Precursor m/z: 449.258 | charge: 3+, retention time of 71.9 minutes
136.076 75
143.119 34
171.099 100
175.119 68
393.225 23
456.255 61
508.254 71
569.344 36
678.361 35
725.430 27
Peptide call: RVEALVGLDAFR
ID confidence: very strong
Modified residues: none
Calculated mass: 1344.7514 Da
Bond coverage: 7 of 11
Residues whose order the peaks leave open: R1-A4, A10-F11
Explained peaks:
136.076 75 ?
143.119 34 ?
171.099 100 ?
175.119 68 y1
393.225 23 y3
456.255 61 b4
508.254 71 y4
569.344 36 b5
678.361 35 y6
725.430 27 b7

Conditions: The sample originates from Microbacterium sp. LEw-1055. Shotgun proteomics of the bacterium Microbacterium lemovicicum Viu22 exposed to 10 µM uranyl nitrate versus an untreated control, sampled at 30 min, 4 h and 24 h. Proteins were identified against a database derived from the strain's complete genome. Proteins separated by SDS-PAGE, bands sliced and digested with trypsin; peptides analysed by nanoLC-MS/MS on a Q Exactive HF with a 180-min gradient. The sample: strain: Viu22. The proteins were cleaved with trypsin. Instrument used: Q Exactive HF.